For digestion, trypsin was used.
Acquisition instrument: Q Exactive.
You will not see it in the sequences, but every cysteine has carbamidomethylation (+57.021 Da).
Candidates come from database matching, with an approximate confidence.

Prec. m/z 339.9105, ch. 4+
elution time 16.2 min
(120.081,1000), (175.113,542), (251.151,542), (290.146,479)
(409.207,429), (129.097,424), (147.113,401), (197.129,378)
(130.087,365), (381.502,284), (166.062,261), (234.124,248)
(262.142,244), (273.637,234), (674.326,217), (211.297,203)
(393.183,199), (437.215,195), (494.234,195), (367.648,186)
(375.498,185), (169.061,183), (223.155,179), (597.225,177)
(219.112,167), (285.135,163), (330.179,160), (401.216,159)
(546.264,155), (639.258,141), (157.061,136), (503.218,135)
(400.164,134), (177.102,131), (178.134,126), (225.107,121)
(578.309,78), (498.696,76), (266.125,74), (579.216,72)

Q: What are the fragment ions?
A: 120.081 is F immonium, 251.151 is int(LH), 409.207 is y3, 147.113 is y1, 197.129 is b2-H2O, 130.087 is y1-NH3, 381.502 is y10^3+, 262.142 is y2, 273.637 is y4^2+, 674.326 is y6, 393.183 is y7-H2O^2+, 223.155 is int(LH-CO), 285.135 is int(HF), 546.264 is y4, 503.218 is y9^2+, 400.164 is int(HFD), 266.125 is int(GAH)

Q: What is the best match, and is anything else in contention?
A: TLHSDEGAHFDK
Reliability: secure

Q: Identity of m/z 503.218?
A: It is y9^2+ at m/z 503.218: the last 9 residues (SDEGAHFDK), charge 2+.